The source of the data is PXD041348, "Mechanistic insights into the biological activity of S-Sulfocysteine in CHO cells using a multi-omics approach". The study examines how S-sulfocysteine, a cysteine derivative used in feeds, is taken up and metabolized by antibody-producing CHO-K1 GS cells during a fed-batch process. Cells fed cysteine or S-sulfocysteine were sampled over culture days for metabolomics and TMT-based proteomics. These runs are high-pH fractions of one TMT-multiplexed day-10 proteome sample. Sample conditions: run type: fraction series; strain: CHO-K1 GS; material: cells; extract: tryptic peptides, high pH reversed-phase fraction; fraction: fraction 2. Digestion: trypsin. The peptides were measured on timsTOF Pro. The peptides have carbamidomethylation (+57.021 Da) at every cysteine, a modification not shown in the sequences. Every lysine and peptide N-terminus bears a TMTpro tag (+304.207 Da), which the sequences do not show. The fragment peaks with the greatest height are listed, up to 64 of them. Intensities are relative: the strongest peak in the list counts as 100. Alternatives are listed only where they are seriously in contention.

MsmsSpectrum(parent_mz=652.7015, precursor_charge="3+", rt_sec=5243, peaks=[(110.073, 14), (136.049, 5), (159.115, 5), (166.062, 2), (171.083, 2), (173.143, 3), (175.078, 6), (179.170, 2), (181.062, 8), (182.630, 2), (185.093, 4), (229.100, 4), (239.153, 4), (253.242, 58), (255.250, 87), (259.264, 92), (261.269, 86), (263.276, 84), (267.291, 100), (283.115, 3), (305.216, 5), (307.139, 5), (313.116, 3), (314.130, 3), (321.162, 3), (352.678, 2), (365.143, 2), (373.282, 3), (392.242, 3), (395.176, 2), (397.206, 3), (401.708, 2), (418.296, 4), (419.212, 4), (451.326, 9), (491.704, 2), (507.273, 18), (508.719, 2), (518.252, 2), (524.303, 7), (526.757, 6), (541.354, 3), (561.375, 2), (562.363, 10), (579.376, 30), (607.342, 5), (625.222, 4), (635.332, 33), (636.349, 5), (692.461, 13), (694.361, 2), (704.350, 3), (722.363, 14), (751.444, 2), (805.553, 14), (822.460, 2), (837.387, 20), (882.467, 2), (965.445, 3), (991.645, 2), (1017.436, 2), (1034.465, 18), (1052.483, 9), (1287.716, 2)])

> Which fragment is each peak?
451.326 -> y1 +K; 579.376 -> y2 +Q; 692.461 -> y3 +I; 805.553 -> y4 +L; 991.645 -> y6 +SV; 392.242 -> b1 +S; 507.273 -> b2 +D; 635.332 -> b3 +Q; 722.363 -> b4 +S; 837.387 -> b5 +D; 965.445 -> b6 +Q; 1052.483 -> b7 +S; 704.350 -> b4-H2O; 1034.465 -> b7-H2O; 607.342 -> a3; 305.216 -> intact tag

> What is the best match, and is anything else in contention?
SDQSDQSVLIQK
Certainty: almost certain
Alternative assignments: none close

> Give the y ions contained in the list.
y1, y2, y3, y4 and y6.

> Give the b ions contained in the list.
b1, b2, b3, b4, b5, b6 and b7.